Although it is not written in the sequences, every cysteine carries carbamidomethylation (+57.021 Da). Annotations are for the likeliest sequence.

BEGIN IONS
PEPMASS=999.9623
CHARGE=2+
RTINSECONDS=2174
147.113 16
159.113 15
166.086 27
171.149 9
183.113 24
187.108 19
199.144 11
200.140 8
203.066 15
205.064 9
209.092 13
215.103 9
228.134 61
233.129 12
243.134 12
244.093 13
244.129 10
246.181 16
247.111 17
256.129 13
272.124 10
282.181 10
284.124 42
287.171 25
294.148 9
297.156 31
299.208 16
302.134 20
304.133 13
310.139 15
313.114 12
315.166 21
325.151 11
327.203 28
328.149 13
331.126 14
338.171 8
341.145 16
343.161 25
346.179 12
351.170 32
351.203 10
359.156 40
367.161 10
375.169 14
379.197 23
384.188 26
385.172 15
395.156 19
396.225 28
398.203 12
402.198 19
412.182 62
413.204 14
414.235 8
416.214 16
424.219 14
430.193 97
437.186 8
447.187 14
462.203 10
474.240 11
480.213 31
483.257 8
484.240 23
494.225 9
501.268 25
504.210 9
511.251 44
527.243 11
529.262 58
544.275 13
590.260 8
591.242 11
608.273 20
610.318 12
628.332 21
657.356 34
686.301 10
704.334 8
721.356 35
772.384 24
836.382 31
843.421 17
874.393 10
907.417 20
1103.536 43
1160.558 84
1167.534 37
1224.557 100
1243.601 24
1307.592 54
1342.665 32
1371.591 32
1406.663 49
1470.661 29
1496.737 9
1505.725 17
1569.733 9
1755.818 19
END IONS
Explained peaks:
147.113	y1+ +K
294.148	y2+ +M(+15.99)
351.170	y3+ +G
480.213	y4+ +E
608.273	y5+ +Q
721.356	y6+ +L
836.382	y7+ +D
907.417	y8+ +A
1167.534	y10+ +PY
1224.557	y11+ +G
1371.591	y12+ +M(+15.99)
686.301	y12++
1470.661	y13+ +V
1569.733	y14+ +V
203.066	b2+ +DS
302.134	b3+ +V
359.156	b4+ +G
430.193	b5+ +A
529.262	b6+ +V
628.332	b7+ +V
287.171	y3-CH4SO+
416.214	y4-CH4SO+
462.203	y4-H2O+
544.275	y5-CH4SO+
590.260	y5-H2O+
591.242	y5-NH3+
657.356	y6-CH4SO+
704.334	y6-NH3+
772.384	y7-CH4SO+
843.421	y8-CH4SO+
1103.536	y10-CH4SO+
1160.558	y11-CH4SO+
1307.592	y12-CH4SO+
1406.663	y13-CH4SO+
1505.725	y14-CH4SO+
284.124	b3-H2O+
341.145	b4-H2O+
412.182	b5-H2O+
511.251	b6-H2O+
610.318	b7-H2O+
402.198	a5+
501.268	a6+
228.134	VGA internal
244.129	SVG internal
304.133	VM(+15.99)G internal
315.166	SVGA internal
327.203	VGAV internal
346.179	VVM(+15.99) internal
447.187	PYAD internal
Top hit: DSVGAVVM(+15.99)GPYADLQEGM(+15.99)K, firm
PTMs: oxidation on M8 and oxidation on M18
Formula: C84H135N21O31S2
From protein: ATP synthase subunit alpha (atpA, B6EHT9)
Neutral mass: 1997.910 Da
Residues whose order the peaks leave open: D1-S2, P10-Y11

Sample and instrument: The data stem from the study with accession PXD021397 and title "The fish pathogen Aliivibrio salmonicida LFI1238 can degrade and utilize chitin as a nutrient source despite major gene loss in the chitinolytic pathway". Derived from Aliivibrio salmonicida LFI1238. Experimental condition: strain: LFI1238; medium: minimal medium with 1% beta-chitin as sole carbon source; time: mid-exponential phase. Cleavage enzyme: trypsin. How were the spectra acquired? On Q Exactive, using HCD.